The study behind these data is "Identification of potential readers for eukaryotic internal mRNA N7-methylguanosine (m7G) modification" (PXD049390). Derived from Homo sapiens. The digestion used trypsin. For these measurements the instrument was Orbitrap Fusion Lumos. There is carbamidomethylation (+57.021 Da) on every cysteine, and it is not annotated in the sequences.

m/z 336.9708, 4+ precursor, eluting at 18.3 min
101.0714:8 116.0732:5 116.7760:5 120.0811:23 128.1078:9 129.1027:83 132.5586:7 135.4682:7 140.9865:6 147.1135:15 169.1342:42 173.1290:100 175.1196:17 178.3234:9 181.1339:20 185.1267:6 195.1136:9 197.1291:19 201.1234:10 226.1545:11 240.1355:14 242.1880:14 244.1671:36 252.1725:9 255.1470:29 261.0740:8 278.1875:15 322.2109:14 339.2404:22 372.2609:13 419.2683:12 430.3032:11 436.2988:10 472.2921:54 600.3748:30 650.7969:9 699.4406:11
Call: KLPPLPVVEKPK
Confidence in the match: 99%
Modified residues: none | Chemical formula: C65H113N15O15 | Calculated mass: 1343.8541 Da | Bonds covered: 8 of 11 | Taxon: Homo sapiens
Ions assigned: 129.10: y1-H2O, 147.11: y1, 226.15: y2-H2O, 242.19: b2, 244.17: y2, 322.21: b3-NH3, 339.24: b3, 372.26: y3, 419.27: b4-NH3, 436.30: b4, 600.37: y5, 699.44: y6